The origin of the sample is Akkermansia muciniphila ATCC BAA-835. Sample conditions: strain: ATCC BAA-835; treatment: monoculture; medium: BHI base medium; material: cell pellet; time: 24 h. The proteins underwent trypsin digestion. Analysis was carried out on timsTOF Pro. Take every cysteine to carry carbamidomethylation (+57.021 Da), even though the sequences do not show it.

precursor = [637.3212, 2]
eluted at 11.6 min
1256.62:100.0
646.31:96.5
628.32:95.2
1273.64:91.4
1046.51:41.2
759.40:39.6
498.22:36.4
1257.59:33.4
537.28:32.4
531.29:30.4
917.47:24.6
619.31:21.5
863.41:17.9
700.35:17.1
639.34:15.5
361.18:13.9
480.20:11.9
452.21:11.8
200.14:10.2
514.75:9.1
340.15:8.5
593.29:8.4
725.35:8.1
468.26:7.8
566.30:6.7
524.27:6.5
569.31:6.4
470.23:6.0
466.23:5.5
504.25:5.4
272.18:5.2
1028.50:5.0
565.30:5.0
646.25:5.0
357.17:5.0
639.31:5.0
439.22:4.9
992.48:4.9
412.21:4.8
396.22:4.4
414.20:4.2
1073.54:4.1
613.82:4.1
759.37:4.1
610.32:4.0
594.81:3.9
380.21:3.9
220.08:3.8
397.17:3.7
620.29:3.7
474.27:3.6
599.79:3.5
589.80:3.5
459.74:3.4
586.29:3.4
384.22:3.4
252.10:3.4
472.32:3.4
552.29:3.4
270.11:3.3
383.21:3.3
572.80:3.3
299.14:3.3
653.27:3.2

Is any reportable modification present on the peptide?
Yes, specifically deamidation on N7.

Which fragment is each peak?
646.31: y6, 628.32: precursor-H2O²⁺, 1273.64: precursor, 1046.51: y10, 759.40: y7, 498.22: b5-NH3, 531.29: y5, 917.47: y9, 361.18: y3, 200.14: a2, 514.75: y10-H2O²⁺, 340.15: b3-NH3, 725.35: b7-H2O, 1028.50: y10-H2O, 414.20: b4, 610.32: b6-H2O, 380.21: y7²⁺, 397.17: b4-NH3, 474.27: y4

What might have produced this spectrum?
QVEGTIN[+0.9840]GIGER
Conf.: 99%

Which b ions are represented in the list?
b4.